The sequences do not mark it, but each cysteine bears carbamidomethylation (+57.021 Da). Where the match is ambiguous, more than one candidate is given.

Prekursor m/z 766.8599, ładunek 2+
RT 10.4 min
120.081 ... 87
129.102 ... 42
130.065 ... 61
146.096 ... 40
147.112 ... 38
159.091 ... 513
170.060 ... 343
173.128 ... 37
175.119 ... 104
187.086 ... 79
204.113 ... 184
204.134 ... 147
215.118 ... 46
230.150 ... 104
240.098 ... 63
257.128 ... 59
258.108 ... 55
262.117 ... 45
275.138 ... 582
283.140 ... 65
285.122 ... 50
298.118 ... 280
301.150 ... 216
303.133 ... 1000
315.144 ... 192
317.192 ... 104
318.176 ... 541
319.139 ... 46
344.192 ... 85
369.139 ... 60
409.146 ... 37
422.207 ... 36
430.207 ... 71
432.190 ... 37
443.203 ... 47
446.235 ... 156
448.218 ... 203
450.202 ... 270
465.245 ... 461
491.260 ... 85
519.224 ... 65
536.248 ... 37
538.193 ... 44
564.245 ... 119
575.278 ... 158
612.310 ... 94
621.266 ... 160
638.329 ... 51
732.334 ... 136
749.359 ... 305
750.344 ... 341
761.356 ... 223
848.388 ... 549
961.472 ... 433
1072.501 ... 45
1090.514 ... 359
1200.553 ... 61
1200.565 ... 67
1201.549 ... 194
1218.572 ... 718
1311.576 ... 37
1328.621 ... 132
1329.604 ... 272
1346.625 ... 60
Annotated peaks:
175.119 y1 +R
317.192 y3 +AA
446.235 y4 +E
575.278 y5 +E
761.356 y6 +W
848.388 y7 +S
961.472 y8 +L
1090.514 y9 +E
1218.572 y10 +Q
1346.625 y11 +Q
315.144 b2 +WQ
443.203 b3 +Q
1072.501 y9-H2O
1200.565 y10-H2O
1201.549 y10-NH3
1328.621 y11-H2O
1329.604 y11-NH3
298.118 b2-NH3
240.098 int QE-H2O
258.108 int QE
159.091 imm(W)
Ranking:
* WQQELSWEEAAR	secure, 99%
Modified residues: none
Molecular formula: C68H97N19O22
Error: -0.2 ppm
Bond coverage: 10 of 11
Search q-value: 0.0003
Order taken from the database: none

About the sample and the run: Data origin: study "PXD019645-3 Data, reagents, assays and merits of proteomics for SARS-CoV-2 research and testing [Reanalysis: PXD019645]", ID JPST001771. Sample details: material: cells. enzyme=trypsin. What were the spectra measured on? Orbitrap Fusion Lumos.